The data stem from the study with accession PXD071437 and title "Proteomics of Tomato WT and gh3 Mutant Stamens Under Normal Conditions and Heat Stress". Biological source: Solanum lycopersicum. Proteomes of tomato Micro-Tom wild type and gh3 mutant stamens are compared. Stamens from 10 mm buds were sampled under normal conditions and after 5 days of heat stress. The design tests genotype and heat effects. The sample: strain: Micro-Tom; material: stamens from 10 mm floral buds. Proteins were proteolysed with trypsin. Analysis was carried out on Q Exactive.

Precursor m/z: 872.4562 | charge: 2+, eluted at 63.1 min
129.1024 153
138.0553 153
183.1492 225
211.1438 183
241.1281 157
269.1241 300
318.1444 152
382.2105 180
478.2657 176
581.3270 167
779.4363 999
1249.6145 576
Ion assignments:
- 581.33: y5
- 779.44: y7
- 1249.61: y11
- 269.12: b3
- 382.21: b4
- 129.10: y1-H2O
- 478.27: b5-NH3
- 241.13: a3
- 183.15: int(PL-CO)
- 211.14: int(PL)
Likeliest peptide: GNPLLNNNQPTTFSVK
Probability correct: 0.90
Calculated monoisotopic mass: 1742.8951 Da
Precursor mass error: +1.5 ppm
Backbone bonds with an ion: 5 of 15
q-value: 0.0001
From protein: Uncharacterized protein (LOC101265967, A0A3Q7I9N9)
Taxon: Solanum lycopersicum
Order taken from the database: G1-P3, N6-Q9, P10-T11, T12-K16